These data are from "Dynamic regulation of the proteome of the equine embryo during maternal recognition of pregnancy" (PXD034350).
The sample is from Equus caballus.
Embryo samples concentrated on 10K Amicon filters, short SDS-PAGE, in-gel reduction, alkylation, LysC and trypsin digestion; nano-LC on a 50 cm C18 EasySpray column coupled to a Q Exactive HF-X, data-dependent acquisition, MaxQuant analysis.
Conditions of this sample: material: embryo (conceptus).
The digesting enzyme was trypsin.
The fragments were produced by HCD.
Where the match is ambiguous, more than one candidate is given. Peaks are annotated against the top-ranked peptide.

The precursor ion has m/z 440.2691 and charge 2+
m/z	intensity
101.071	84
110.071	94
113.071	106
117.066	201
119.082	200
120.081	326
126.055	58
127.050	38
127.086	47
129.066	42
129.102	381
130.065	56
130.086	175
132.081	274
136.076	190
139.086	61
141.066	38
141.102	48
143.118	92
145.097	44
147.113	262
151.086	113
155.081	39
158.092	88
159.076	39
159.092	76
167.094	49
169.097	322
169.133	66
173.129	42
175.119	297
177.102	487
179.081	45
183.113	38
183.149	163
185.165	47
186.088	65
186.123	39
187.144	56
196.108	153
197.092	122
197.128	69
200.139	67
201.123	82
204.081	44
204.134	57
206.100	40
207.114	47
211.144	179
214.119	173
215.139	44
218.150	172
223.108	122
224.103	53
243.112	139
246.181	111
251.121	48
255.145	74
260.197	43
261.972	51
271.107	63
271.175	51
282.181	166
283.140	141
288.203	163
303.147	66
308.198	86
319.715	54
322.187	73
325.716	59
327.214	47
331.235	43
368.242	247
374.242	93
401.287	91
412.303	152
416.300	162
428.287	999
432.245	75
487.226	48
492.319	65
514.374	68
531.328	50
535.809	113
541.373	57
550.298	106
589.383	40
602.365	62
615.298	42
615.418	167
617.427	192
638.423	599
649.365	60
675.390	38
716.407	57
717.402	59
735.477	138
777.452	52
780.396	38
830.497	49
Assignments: y_1 +K at 147.113, y_2 +A at 218.150, y_3 +L at 331.235, y_4 +P at 428.287, y_5 +I at 541.373, y_6 +P at 638.423, y_6^2 at 319.715, y_7 +P at 735.477, y_7^2 at 368.242, y_1-18 at 129.102, y_1-17 at 130.086, y_2-18 at 200.139, y_2-17 at 201.123, b_2-18 at 224.103, a_1 at 117.066, a_2 at 214.119, PLA internal at 282.181, PPI internal at 308.198, PIPLA internal at 492.319
Proposed peptide: [Carbamidomethyl]-SPPIPLAK
P(correct): 0.90
Mods: carbamidomethylation on the N-terminus
Formula: C41H70N10O11
Theoretical neutral mass: 878.5226 Da
Error: +1.2 ppm
Taxon: Equus caballus